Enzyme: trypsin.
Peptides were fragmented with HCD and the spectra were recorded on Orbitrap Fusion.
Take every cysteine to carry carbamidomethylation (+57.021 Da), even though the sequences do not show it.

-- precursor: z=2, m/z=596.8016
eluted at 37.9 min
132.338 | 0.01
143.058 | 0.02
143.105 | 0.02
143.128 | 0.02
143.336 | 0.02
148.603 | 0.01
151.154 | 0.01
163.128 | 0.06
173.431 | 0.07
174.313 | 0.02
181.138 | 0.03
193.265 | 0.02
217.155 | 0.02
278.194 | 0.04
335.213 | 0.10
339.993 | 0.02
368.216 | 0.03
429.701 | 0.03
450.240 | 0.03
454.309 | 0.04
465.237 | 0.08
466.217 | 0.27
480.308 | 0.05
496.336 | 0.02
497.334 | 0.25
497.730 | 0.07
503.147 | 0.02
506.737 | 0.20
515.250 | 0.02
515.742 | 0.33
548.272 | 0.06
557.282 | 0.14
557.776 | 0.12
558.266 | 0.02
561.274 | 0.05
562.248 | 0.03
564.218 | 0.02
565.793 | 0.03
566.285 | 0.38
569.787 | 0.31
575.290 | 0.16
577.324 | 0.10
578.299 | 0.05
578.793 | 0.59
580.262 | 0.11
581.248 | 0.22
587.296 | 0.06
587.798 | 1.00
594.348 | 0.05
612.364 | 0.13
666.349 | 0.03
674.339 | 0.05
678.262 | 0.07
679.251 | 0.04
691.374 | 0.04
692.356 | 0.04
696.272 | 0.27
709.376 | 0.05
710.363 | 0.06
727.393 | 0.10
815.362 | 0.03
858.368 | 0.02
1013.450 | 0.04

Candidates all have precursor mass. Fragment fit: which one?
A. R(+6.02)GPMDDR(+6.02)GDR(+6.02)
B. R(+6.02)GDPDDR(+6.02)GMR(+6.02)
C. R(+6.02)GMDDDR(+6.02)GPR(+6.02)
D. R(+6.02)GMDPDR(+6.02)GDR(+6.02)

R(+6.02)GMDDDR(+6.02)GPR(+6.02) (C). In terms of matched b and y ions, the counts are 3 for A, 3 for B, 12 for C and 5 for D.

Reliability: confident
Identified fragments:
- 181.138: y(1)+ +R(+6.02)
- 278.194: y(2)+ +P
- 335.213: y(3)+ +G
- 497.334: y(4)+ +R(+6.02)
- 612.364: y(5)+ +D
- 727.393: y(6)+ +D
- 515.742: y(9)++ +GMD
- 466.217: b(4)+
- 581.248: b(5)+ +D
- 696.272: b(6)+ +D
- 429.701: b(7)++ +R(+6.02)
- 506.737: b(9)++ +GP
- 163.128: y(1)-H2O+
- 480.308: y(4)-NH3+
- 594.348: y(5)-H2O+
- 709.376: y(6)-H2O+
- 710.363: y(6)-NH3+
- 1013.450: y(9)-NH3+
- 564.218: b(5)-NH3+
- 678.262: b(6)-H2O+
- 679.251: b(6)-NH3+
- 497.730: b(9)-H2O++
- 587.798: p-H2O++